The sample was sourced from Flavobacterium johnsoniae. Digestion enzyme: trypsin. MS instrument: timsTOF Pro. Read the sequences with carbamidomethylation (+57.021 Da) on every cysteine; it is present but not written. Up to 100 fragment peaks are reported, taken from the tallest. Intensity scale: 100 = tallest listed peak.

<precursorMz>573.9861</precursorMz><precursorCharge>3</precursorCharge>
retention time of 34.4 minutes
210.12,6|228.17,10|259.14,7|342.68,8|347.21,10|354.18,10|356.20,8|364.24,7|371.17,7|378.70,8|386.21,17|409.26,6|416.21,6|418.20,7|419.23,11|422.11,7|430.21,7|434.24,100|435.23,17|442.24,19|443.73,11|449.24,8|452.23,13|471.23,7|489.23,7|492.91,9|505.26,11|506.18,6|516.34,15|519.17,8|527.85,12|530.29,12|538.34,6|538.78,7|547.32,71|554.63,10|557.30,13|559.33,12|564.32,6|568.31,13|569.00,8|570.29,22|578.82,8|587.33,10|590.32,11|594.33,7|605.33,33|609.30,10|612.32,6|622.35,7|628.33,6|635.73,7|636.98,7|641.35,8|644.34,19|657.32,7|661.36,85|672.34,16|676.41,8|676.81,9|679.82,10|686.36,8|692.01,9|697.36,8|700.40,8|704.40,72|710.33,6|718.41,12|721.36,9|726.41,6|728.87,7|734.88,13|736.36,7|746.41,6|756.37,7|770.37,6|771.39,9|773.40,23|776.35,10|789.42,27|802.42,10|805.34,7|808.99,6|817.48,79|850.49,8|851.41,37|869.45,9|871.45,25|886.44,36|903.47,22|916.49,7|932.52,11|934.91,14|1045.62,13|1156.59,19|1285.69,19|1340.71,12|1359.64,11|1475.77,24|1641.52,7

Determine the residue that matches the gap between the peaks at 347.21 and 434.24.
The gap is 87.03, which matches serine (S), residue mass 87.03.

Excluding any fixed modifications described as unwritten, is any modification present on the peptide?
No reportable modification.

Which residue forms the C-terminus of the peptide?
It is arginine (R).

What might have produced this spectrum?
VKVYDVLNQNLSATR
Chance of being right: 99%

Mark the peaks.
{"228.17": "b2", "259.14": "y2-NH3", "347.21": "y3", "386.21": "y7-H2O(2+)", "434.24": "y4", "443.73": "y8-NH3(2+)", "452.23": "y8(2+)", "530.29": "b9(2+)", "547.32": "y5", "568.31": "prec-NH3(3+)", "587.33": "b10(2+)", "605.33": "b5", "644.34": "y6-NH3", "661.36": "y6", "676.41": "a6", "697.36": "y12(2+)", "704.40": "b6", "789.42": "y7", "802.42": "y14-NH3(2+)", "817.48": "b7", "886.44": "y8-NH3", "903.47": "y8", "1156.59": "b10-NH3", "1475.77": "y13-NH3"}

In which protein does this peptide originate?
Outer membrane protein beta-barrel domain-containing protein (BKM63_10535, A0A1J7BU00), residues 865 to 879; the same sequence is also encoded elsewhere (other genes: 1).

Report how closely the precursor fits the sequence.
We calculate m/z 573.9845, so the error is +2.9 ppm.

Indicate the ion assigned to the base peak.
The ion observed at m/z 434.24 is y4. It represents the last 4 residues (SATR), charge 1+.